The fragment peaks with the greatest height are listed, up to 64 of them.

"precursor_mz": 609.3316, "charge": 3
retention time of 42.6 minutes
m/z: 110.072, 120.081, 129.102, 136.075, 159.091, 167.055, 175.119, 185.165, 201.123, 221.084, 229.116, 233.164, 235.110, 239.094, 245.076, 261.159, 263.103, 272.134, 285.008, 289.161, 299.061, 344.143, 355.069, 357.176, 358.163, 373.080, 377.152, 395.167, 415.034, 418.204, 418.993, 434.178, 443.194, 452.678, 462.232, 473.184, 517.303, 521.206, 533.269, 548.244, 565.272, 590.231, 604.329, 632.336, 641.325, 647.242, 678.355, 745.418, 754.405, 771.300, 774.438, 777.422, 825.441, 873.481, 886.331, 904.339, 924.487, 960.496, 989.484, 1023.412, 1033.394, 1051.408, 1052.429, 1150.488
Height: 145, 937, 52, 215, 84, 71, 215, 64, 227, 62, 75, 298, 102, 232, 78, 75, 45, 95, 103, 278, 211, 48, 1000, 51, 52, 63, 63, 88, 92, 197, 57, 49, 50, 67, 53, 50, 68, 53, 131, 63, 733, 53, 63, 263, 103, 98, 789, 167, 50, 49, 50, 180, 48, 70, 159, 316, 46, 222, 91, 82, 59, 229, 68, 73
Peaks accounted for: 175.119 y1+; 517.303 y4+; 632.336 y5+; 745.418 y6+; 873.481 y7+; 641.325 b6+; 754.405 b7+; 825.441 b8+
Ranking:
#1 KPDTQALAQQLDQLTR	90%
Explained intensity: 10%; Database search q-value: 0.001

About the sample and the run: enzyme=trypsin. The peptide ions were fragmented by HCD; the mass spectrometer was Q Exactive.